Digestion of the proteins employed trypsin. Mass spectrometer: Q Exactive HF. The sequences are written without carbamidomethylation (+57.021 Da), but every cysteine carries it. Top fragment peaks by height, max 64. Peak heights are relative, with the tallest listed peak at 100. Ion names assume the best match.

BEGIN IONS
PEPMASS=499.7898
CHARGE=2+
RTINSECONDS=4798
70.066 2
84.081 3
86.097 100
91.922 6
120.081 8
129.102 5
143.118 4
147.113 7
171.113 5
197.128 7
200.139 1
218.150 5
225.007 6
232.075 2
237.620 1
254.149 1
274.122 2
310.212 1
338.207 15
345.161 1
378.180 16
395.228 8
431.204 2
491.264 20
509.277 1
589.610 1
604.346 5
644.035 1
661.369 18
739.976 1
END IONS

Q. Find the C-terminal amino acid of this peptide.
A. K, lysine.

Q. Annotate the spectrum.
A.
147.113  y(1)
218.150  y(2)
378.180  y(3)
491.264  y(4)
604.346  y(5)
661.369  y(6)
338.207  b(3)
395.228  b(4)
129.102  y(1)-H2O
200.139  y(2)-H2O
237.620  y(4)-NH3++
197.128  a(2)
310.212  a(3)
143.118  internal LG-CO
171.113  internal LG
232.075  internal CA
274.122  internal IC
345.161  internal ICA
84.081  immonium K-NH3
86.097  immonium L/I

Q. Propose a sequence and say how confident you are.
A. [Gln->pyro-Glu]-QLLGLICAK
Estimated probability: 99%

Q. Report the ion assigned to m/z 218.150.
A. m/z 218.150 represents y(2), namely the last 2 residues (AK), charge 1+.

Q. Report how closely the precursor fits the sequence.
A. The calculated value is m/z 499.7888, and the resulting error is +2.0 ppm.

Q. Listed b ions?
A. b3 and b4.

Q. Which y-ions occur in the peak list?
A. y1, y2, y3, y4, y5 and y6.